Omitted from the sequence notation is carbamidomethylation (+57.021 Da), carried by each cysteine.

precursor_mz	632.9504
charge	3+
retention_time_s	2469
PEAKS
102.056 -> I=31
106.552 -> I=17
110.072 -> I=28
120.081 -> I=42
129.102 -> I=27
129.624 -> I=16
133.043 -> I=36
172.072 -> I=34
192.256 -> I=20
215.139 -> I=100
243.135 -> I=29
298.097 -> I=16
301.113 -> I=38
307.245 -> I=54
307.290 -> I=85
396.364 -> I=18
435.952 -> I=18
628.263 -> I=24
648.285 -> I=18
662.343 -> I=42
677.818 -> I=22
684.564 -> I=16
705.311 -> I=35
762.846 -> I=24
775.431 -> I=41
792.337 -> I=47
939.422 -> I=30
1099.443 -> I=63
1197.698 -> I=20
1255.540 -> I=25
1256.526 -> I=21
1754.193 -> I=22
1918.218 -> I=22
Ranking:
1) LENGEVGVCFSGFCHGK - 99%
Precursor mass error: -0.0 ppm
Intensity explained: 60%
From protein: Putative basic tail protein (A0A0K8R8L5)
Residues the ladder does not order: L1-E2, N3-E5, G7-V8, F13-K17
Ions assigned: 102.056 [Imm-E] | 110.072 [Imm-H] | 120.081 [Imm-F] | 129.102 [y1-H2O] | 133.043 [Imm-C(cam)] | 172.072 [internal NG] | 215.139 [a2] | 243.135 [b2] | 298.097 [internal CH] | 301.113 [internal ENG] | 628.263 [y11 2+] | 648.285 [y5] | 677.818 [y12 2+] | 705.311 [y6] | 792.337 [y7] | 939.422 [y8] | 1099.443 [y9] | 1255.540 [y11]

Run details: The sample was prepared from Ixodes ricinus. Sample conditions: material: whole tick protein extract (pooled ticks). The peptides result from digestion with trypsin. Fragment spectra were generated by HCD and measured on Q Exactive HF.